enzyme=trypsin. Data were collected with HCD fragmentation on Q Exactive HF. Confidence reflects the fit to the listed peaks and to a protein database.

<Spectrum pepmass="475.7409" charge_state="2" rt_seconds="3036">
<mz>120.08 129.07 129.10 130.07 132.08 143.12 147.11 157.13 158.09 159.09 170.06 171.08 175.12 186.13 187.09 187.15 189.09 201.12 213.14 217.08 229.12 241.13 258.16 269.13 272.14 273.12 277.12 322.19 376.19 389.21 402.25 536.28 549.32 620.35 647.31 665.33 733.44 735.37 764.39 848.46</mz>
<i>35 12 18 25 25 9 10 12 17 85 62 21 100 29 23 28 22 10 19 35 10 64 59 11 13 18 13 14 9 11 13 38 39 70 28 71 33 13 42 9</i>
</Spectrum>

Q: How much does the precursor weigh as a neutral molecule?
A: Mass (neutral) 949.467 Da, computed as (m/z − 1.00728) × 2.

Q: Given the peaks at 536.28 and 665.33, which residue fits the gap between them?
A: Gap of 129.05 observed, consistent with residue mass 129.04 for glutamate (E).

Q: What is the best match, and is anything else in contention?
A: WVEFVDR
Probability correct: 0.99

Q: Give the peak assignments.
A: [(175.12, "y(1)"), (389.21, "y(3)"), (536.28, "y(4)"), (665.33, "y(5)"), (764.39, "y(6)"), (158.09, "y(1)-NH3"), (272.14, "y(2)-H2O"), (273.12, "y(2)-NH3"), (647.31, "y(5)-H2O"), (258.16, "a(2)"), (201.12, "int(VE-CO)"), (229.12, "int(VE)"), (277.12, "int(EF)"), (376.19, "int(VEF)"), (120.08, "Imm-F"), (159.09, "Imm-W")]

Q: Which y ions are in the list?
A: y1, y3, y4, y5 and y6.